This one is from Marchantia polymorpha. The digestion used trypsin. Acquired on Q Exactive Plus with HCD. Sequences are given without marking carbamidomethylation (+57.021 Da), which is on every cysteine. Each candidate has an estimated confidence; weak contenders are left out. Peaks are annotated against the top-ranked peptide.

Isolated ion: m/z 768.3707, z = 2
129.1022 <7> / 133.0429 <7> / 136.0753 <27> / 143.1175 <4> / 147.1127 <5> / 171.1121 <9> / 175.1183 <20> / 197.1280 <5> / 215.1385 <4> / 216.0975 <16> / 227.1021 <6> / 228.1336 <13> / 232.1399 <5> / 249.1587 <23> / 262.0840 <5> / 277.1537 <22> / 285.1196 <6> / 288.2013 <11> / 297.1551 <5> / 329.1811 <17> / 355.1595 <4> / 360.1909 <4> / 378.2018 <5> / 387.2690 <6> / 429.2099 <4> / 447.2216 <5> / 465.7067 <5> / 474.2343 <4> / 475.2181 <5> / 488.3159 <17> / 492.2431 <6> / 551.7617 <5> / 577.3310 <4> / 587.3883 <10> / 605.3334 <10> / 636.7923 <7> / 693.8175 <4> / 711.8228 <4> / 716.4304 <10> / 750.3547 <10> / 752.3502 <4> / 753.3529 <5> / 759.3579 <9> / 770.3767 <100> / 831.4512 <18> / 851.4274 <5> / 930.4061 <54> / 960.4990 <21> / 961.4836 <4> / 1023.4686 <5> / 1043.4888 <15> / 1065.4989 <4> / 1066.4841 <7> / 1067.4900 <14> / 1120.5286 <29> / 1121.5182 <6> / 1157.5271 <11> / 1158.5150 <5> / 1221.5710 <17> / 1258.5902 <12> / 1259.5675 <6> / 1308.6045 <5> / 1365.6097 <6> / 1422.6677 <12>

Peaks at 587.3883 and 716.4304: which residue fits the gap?
The gap comes to 129.0421. The residue that fits is glutamate (E), residue mass 129.0426.

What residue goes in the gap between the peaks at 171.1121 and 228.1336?
A difference of 57.0215 is observed; it matches glycine (G), residue mass 57.0215.

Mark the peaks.
imm(C(cam)) = 133.0429 | a2 = 143.1175 | b2 = 171.1121 | y1 = 175.1183 | b3 = 228.1336 | y2 = 288.2013 | b4-H2O = 297.1551 | y3 = 387.2690 | y4 = 488.3159 | y9-H2O^2 = 551.7617 | y5 = 587.3883 | y13^2 = 711.8228 | y6 = 716.4304 | prec-H2O^2 = 759.3579 | y7 = 831.4512 | y8 = 960.4990 | y9 = 1120.5286 | y10 = 1221.5710 | y11 = 1308.6045 | y12 = 1365.6097 | y13 = 1422.6677

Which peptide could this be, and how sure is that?
IGGSTCEDEVTVLR
Conf.: high, 99%

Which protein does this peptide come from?
PPIase cyclophilin-type domain-containing protein (AXG93_1217s1560, A0A176VSX5), residues 218 to 231; it is shared, with other genes numbering 1.

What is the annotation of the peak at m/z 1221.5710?
That's y10 at m/z 1221.5710, in other words the last 10 residues (TCEDEVTVLR), charge 1+.